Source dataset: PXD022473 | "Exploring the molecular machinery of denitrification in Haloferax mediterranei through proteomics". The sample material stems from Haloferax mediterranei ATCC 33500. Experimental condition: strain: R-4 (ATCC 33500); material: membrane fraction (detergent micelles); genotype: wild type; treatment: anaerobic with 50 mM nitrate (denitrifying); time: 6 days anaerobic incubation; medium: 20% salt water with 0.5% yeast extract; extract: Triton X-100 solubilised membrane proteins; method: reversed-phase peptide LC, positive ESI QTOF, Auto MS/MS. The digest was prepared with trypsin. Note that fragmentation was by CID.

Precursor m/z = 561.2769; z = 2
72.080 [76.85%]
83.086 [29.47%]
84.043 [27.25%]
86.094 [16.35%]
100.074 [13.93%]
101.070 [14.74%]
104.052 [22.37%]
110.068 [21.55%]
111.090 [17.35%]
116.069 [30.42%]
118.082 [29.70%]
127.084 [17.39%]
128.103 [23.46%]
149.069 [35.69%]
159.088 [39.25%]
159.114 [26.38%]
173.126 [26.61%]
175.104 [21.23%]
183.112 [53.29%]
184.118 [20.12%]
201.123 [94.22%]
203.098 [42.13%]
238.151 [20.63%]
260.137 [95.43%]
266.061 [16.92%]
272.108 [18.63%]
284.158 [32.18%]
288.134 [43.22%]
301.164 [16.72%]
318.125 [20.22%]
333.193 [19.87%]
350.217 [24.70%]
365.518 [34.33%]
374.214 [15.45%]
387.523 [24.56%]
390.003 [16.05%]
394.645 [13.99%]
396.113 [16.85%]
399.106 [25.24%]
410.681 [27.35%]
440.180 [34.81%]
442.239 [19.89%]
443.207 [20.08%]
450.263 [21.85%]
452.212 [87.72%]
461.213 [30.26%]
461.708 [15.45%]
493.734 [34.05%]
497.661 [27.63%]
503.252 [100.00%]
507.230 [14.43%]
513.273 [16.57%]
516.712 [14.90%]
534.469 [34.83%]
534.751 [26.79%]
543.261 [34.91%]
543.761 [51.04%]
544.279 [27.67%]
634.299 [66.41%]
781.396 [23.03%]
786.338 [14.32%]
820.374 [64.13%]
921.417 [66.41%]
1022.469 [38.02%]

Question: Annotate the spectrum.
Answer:
374.214: y3
503.252: y4
634.299: y5
820.374: y6
921.417: y7
461.213: y7++
1022.469: y8
201.123: b2
452.212: y7-H2O++
183.112: b2-H2O
284.158: b3-H2O
173.126: a2
72.080: V immonium
84.043: E-H2O immonium
101.070: Q immonium
104.052: M immonium

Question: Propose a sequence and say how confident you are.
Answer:
  VTTWMEQAR 99%